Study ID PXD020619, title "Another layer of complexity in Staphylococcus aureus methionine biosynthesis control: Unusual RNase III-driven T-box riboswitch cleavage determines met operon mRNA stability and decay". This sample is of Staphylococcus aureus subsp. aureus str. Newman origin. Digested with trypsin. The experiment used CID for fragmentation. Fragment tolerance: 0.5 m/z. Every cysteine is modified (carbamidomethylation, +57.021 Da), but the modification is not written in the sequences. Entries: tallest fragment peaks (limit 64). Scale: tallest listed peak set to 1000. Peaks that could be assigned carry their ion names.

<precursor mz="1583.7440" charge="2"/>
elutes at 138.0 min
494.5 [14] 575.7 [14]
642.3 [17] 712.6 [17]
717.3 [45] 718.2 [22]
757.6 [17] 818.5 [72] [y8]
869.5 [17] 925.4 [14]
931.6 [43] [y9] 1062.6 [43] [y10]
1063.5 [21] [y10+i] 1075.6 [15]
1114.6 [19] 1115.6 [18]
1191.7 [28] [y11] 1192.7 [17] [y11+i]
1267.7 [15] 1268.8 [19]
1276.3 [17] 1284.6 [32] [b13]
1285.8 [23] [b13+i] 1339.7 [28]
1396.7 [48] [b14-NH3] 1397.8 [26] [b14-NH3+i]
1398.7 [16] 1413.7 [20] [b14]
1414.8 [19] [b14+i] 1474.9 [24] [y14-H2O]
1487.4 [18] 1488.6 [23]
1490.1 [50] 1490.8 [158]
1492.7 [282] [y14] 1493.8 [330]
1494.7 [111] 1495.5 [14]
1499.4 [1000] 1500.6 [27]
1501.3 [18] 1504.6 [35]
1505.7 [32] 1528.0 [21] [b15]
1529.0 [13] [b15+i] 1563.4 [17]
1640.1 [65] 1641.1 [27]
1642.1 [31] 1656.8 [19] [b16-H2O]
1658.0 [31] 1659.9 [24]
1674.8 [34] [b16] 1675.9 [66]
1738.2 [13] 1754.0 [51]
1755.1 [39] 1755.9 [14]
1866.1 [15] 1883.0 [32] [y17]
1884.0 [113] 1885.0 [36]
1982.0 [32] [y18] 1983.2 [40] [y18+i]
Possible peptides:
1. GIPGGQMANTEEVENFPGFEMITGPDLSTK - 0.90
Intensity explained: 25%; Bonds covered: 9 of 29; Source protein: Thioredoxin reductase (trxB, P66010); Protein positions: 37-66; Protein's organism: Staphylococcus aureus; Observed mass: 3165.473 Da